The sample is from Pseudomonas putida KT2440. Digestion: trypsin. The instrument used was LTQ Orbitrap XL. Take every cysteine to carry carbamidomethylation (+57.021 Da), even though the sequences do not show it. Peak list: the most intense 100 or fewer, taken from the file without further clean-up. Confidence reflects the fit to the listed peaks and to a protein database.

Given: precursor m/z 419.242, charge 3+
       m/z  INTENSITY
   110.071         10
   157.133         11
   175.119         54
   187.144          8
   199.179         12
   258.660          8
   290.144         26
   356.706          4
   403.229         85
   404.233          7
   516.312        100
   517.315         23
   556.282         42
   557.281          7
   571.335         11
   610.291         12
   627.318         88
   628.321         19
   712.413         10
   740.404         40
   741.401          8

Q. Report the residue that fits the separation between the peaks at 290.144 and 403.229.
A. That is a gap of 113.085, so it matches leucine or isoleucine (L/I) (residue mass 113.084).

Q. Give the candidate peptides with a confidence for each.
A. NGRIDAILIDR, 0.99

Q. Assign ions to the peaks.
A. 516.312 -> y4, 627.318 -> b6, 403.229 -> y3, 175.119 -> y1, 556.282 -> b5, 740.404 -> b7, 290.144 -> y2, 517.315 -> y4 13C, 628.321 -> b6 13C, 610.291 -> b6-17, 571.335 -> y10^2, 712.413 -> a7, 258.660 -> y4^2, 741.401 -> b7 13C, 557.281 -> b5 13C, 404.233 -> y3 13C